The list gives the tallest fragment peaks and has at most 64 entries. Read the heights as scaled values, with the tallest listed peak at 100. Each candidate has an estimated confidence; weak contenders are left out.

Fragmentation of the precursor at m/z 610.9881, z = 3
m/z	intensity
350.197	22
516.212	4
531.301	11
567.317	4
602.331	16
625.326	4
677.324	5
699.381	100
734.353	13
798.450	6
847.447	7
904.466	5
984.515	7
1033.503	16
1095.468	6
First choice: FGFDPLGLGEVPANLER
Conf.: 90%
Calculated mass: 1829.9312 Da
Mass error: +6.1 ppm
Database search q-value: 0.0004
From protein: Chlorophyll a-b binding protein 6, chloroplastic (LHCA1, Q01667)
Taxon: Arabidopsis thaliana
Observed mass: 1829.942 Da
Termini: one end was not made by the enzyme
Order not shown by the fragments: F1-L6, A13-R17
Matched peaks: y5+ at 602.331 | y6+ at 699.381 | y6++ at 350.197 | y7+ at 798.450 | y9+ at 984.515 | b6+ at 677.324 | b7+ at 734.353 | b8+ at 847.447 | b9+ at 904.466 | b10+ at 1033.503 | PLGLGE internal at 567.317

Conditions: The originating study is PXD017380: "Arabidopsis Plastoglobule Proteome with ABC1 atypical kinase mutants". The sample originates from Arabidopsis thaliana. The sample: strain: Col-0; time: 2.5 weeks growth; medium: soil, 16 hour photoperiod. The peptides come from proteins digested with trypsin. Analysis was carried out on Q Exactive.